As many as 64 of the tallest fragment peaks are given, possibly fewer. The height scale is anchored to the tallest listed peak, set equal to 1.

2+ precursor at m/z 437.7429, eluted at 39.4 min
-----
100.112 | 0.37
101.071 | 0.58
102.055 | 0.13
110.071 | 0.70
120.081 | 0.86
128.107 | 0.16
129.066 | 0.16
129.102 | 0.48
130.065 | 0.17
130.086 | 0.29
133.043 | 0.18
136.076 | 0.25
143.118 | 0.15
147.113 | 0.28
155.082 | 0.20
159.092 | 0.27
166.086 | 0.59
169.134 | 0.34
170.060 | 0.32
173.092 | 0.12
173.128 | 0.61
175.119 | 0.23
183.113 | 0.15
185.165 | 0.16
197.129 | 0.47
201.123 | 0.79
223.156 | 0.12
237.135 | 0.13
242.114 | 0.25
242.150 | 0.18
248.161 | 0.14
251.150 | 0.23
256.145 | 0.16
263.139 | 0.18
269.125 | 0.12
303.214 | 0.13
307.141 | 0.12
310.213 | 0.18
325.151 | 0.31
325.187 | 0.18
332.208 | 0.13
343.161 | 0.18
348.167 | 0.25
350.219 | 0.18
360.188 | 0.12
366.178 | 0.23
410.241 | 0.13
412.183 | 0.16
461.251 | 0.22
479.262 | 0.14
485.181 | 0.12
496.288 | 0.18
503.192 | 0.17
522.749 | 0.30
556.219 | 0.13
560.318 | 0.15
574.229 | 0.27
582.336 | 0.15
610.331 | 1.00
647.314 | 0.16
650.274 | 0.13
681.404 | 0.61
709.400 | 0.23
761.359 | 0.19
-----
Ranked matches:
* ERPLNVF | 75%
Ion assignments: 166.086 (y1+) | 496.288 (b4+) | 610.331 (b5+) | 709.400 (b6+) | 269.125 (b2-NH3+) | 366.178 (b3-NH3+) | 479.262 (b4-NH3+) | 102.055 (a1+) | 582.336 (a5+) | 681.404 (a6+) | 325.187 (internal-PLN) | 120.081 (immonium F)

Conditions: Organism(s): Homo sapiens. Proteolysis was carried out with trypsin. Recorded with HCD fragmentation (instrument: Orbitrap Fusion Lumos).